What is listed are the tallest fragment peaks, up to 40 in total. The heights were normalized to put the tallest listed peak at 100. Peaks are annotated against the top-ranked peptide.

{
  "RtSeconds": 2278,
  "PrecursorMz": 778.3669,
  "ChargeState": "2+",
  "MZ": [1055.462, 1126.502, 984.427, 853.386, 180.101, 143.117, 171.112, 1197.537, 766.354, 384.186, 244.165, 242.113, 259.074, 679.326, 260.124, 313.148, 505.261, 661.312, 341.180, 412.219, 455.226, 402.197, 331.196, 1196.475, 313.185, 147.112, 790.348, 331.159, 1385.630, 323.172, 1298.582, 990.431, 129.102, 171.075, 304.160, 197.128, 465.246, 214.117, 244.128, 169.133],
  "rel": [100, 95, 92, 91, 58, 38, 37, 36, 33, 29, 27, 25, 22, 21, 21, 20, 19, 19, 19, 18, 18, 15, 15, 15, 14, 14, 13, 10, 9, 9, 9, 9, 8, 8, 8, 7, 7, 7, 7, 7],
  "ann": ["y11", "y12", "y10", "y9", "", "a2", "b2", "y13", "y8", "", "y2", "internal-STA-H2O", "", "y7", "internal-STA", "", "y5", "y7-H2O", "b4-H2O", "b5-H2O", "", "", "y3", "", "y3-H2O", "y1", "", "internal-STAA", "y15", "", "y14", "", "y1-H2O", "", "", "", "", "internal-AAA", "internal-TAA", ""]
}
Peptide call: AVSTAAAMSSSSSSSPK
P(correct): 0.99
PTMs: none
Theoretical neutral mass: 1554.7196 Da
Matched intensity: 76%
Protein match: RRM domain-containing protein (Hnrnpll, Q3UXJ3)

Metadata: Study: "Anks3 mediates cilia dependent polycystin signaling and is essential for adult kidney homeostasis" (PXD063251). Species sampled: Mus musculus. Proteins were cut into peptides with trypsin. Instrument for these spectra: Q Exactive Plus.